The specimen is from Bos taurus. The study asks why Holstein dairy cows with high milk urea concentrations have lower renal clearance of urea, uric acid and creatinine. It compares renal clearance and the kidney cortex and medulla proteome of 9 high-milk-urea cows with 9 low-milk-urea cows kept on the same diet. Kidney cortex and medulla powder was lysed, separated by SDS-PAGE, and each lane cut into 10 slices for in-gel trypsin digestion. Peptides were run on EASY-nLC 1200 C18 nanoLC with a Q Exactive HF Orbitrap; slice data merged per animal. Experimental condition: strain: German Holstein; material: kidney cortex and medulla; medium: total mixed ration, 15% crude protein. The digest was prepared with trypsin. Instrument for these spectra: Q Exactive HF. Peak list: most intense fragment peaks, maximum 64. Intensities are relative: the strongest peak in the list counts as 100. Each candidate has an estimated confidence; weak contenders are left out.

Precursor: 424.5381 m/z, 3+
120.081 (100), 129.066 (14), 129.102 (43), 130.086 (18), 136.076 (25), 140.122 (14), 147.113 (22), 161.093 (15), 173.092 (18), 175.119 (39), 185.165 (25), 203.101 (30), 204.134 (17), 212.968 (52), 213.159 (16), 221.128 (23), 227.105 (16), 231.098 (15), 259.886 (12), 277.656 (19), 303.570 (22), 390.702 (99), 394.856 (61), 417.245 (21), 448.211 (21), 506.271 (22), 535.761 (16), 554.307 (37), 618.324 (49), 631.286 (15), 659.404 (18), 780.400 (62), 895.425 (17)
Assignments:
ion	m/z
y1	175.119
y3	417.245
y4	554.307
y4^2	277.656
y6	780.400
y6^2	390.702
y7	895.425
b2	129.066
internal PE	227.105
immonium F	120.081
Proposed sequence: AGTFDPEHLER
Certainty: 99%
Modified residues: none
Molecular formula: C55H82N16O19
Cleavages seen: 6 of 10
Source protein: MRPL41 protein (MRPL41, A5PJ71)
Species: Bos taurus
Observed mass: 1270.592 Da
Stretches of unproven order: A1-G2, T3-F4, P6-E7, L9-E10